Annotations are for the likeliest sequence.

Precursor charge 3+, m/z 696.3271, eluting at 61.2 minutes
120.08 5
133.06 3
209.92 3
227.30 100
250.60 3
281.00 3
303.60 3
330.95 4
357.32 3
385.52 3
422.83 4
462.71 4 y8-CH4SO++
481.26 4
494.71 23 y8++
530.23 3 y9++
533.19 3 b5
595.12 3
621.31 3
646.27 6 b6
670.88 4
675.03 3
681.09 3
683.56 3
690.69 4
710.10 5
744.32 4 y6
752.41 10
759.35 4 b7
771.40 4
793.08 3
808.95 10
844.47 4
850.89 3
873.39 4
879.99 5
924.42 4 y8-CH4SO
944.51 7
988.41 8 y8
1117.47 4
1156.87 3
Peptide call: DSNTDILLVGAPM(ox)YM(ox)GTEK
Posterior probability: 90%
Could also be: nothing close
PTMs: oxidation on M13 and oxidation on M15; Elemental formula: C88H143N21O33S2; Monoisotopic mass: 2085.9599 Da; Mass error: -0.2 ppm; Intensity explained: 21%; Bond coverage: 6 of 18; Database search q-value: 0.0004; Source protein: Integrin alpha-1 (ITGA1, P56199); Order taken from the database: D1-D5, L8-G10, P12-M13, Y14-K19

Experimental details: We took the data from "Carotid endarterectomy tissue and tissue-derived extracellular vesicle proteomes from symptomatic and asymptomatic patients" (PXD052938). The sample under study is from Homo sapiens. The protein sample was treated with trypsin for digestion. Instrument used: Orbitrap Exploris 480. Fragmentation used: HCD.